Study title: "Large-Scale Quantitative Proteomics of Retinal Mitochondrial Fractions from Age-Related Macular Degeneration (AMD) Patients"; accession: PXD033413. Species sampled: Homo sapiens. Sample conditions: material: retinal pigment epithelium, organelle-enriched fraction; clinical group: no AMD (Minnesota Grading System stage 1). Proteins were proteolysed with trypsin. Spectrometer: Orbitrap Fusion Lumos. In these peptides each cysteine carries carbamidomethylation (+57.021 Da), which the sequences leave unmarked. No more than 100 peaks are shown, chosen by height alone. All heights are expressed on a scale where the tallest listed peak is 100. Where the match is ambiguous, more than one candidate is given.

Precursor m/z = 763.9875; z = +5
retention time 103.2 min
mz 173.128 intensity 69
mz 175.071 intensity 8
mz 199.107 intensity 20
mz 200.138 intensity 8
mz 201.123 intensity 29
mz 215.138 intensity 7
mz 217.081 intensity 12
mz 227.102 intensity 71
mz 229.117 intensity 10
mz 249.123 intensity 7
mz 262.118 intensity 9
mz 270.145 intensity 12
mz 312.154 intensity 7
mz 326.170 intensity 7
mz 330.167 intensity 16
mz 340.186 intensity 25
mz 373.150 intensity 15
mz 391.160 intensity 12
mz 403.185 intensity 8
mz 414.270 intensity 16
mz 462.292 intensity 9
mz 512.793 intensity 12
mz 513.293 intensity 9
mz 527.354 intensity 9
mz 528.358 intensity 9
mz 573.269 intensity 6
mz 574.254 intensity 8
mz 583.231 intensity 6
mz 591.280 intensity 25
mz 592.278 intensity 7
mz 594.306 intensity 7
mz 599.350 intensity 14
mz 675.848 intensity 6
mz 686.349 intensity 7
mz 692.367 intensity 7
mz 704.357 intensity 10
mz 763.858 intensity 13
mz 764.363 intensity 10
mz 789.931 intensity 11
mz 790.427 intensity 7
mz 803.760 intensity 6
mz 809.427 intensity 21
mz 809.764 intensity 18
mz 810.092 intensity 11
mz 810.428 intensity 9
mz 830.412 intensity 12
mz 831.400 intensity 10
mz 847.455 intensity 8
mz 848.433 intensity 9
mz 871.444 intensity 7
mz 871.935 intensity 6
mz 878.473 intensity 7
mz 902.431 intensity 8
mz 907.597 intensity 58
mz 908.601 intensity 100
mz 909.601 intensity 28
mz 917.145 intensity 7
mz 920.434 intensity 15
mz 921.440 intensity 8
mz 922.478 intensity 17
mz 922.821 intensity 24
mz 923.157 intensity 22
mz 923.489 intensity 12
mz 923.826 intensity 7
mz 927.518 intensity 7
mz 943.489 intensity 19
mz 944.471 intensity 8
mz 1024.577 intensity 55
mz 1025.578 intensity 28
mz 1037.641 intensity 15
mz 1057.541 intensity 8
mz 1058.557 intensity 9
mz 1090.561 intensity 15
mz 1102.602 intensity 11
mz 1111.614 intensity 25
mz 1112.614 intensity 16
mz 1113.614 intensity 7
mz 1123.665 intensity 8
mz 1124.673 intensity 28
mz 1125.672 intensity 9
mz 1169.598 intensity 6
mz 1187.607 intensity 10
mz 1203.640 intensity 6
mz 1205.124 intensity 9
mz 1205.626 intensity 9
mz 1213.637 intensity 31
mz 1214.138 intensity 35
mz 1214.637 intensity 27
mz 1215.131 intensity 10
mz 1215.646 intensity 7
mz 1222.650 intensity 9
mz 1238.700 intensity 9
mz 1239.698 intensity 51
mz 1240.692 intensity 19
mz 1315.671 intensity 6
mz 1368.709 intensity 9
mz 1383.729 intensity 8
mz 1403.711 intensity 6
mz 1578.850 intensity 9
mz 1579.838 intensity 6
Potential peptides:
* TVEFNLTDMPEIPENHLKEPLEQSPTNIHTTLK (0.99)
Modified residues: none
Share of listed intensity explained: 49%
Cleavages seen: 14 of 32
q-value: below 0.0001
Protein match: Bestrophin-1 (BEST1, O76090)
Protein positions: 536-568
Residues the ladder does not order: T1-V2, F4-N5, T7-D8, P10-I12, P13-E19, P20-L21, E22-Q23, T26-I28, T30-K33
Assignments: a2 173.13, b2 201.12, b3-H2O 312.15, b3 330.17, int PEI 340.19, int EFN-H2O 373.15, int EFN 391.16, y4 462.29, y9 2+ 512.79, y9 2+ isotope 513.29, b5-H2O 573.27, b5-NH3 574.25, b5 591.28, y5 599.35, y12-H2O 2+ 675.85, b6-H2O 686.35, b6 704.36, y14 2+ 789.93, y14 2+ isotope 790.43, y21 3+ 809.43, y21 3+ isotope 809.76, y21 3+ 2nd isotope 810.09, y21 3+ 3rd isotope 810.43, b23 3+ 902.43, b8 920.43, b8 isotope 921.44, y24 3+ 922.48, y24 3+ isotope 922.82, y24 3+ 2nd isotope 923.16, y24 3+ 3rd isotope 923.49, y8 927.52, y9 1024.58, y9 isotope 1025.58, y10 1111.61, y10 isotope 1112.61, y10 2nd isotope 1113.61, y21-NH3 2+ 1205.12, y21-NH3 2+ isotope 1205.63, y21 2+ 1213.64, y21 2+ isotope 1214.14, y21 2+ 2nd isotope 1214.64, y21 2+ 3rd isotope 1215.13, y11-NH3 1222.65, y12 1368.71, y14 1578.85